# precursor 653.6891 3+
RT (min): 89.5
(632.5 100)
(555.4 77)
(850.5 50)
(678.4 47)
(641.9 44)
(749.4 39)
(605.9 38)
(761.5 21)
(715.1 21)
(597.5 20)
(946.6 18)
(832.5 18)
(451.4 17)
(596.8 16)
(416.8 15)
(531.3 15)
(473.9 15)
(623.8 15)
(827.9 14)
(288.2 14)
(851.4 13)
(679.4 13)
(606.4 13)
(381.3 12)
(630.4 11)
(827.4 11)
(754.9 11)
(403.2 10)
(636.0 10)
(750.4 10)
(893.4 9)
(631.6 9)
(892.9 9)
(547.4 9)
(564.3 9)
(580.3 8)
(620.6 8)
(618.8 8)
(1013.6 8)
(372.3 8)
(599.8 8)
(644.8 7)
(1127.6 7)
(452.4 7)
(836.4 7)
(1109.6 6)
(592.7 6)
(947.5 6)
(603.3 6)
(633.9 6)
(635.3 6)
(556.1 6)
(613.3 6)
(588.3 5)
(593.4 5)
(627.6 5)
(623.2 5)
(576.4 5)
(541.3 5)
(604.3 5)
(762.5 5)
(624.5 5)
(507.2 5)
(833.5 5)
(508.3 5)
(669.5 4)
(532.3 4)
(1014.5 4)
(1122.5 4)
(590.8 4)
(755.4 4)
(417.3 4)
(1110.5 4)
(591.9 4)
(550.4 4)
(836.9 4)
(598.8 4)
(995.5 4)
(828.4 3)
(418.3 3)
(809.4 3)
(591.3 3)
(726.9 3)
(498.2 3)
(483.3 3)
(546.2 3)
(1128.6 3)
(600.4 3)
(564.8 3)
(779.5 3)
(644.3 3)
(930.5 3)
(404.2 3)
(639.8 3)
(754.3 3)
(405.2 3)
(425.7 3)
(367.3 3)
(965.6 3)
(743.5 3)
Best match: (+304.21)-IETIANYTAFQDLR (confidence 0.99)
Molecular formula: C82[13C]7H140N20[15N]2O27; Error: +1.1 ppm; Bond coverage: 11 of 13; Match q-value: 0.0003; Protein's organism: Streptomyces formicae
Peak assignments:
288.2	y(2)
403.2	y(3)
531.3	y(4)
678.4	y(5)
749.4	y(6)
850.5	y(7)
425.7	y(7)(2+)
1013.6	y(8)
507.2	y(8)(2+)
1127.6	y(9)
564.3	y(9)(2+)
599.8	y(10)(2+)
547.4	b(2)
761.5	b(4)
381.3	b(4)(2+)
832.5	b(5)
946.6	b(6)
555.4	b(7)(2+)
605.9	b(8)(2+)
715.1	b(10)(2+)
893.4	b(13)(2+)
630.4	b(3)-H2O
743.5	b(4)-H2O
596.8	b(8)-H2O(2+)
632.5	b(9)-H2O(2+)
416.8	y(7)-H2O(2+) or b(5)(2+)
404.2	y(3) 13C
532.3	y(4) 13C
679.4	y(5) 13C
750.4	y(6) 13C
762.5	b(4) 13C
833.5	b(5) 13C
851.4	y(7) 13C
947.5	b(6) 13C
1014.5	y(8) 13C
1128.6	y(9) 13C

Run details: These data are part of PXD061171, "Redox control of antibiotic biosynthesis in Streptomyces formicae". Species: Streptomyces formicae. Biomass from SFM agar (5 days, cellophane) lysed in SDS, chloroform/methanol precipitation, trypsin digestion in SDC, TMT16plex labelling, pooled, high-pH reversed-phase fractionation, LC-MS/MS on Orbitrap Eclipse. Conditions of this sample: material: whole-cell biomass; medium: SFM agar; time: 5 days growth. The proteins were cleaved with trypsin. Fragment spectra were generated by CID and measured on Orbitrap Eclipse. Fragment tolerance: 0.5 m/z.